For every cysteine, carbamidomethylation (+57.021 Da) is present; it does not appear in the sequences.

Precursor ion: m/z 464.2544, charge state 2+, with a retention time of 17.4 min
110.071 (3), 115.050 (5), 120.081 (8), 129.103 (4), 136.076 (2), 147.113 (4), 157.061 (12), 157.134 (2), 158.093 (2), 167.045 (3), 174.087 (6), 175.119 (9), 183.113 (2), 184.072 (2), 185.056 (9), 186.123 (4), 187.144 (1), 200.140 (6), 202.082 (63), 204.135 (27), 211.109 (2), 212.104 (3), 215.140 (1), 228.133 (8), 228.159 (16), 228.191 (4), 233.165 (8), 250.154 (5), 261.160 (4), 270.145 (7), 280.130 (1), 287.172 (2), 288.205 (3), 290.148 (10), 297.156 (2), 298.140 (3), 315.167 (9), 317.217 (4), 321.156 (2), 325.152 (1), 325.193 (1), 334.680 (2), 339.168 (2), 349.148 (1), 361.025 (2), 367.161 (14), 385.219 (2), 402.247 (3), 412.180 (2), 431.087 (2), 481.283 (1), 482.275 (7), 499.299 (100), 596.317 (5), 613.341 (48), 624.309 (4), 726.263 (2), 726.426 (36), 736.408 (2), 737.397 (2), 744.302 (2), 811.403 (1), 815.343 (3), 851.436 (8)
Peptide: SNLNPNLR, very high
Modified residues: none
Molecular formula: C38H66N14O13
Theoretical neutral mass: 926.4934 Da
Precursor mass error: +0.9 ppm
Matched intensity: 64%
Bond coverage: 6 of 7
Observed mass: 926.494 Da
Order taken from the database: S1-N2
Ions assigned: y1-NH3 (158.093), a2 (174.087), y1 (175.119), b2-H2O (184.072), b2-NH3 (185.056), internal-NL-CO (200.140), b2 (202.082), internal-NP (212.104), internal-NL (228.133), y4^2+ (250.154), a3 (287.172), y2 (288.205), b3-H2O (297.156), b3-NH3 (298.140), b3 (315.167), y3-NH3 (385.219), y3 (402.247), b4-NH3 (412.180), y4-NH3 (482.275), y4 (499.299), y5-NH3 (596.317), y5 (613.341), y6 (726.426)

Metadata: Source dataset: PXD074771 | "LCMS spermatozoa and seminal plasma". Taxonomy: Equus caballus. Sample conditions: material: seminal plasma. Digestion: trypsin. Precursors were fragmented using HCD; instrument: Q Exactive HF.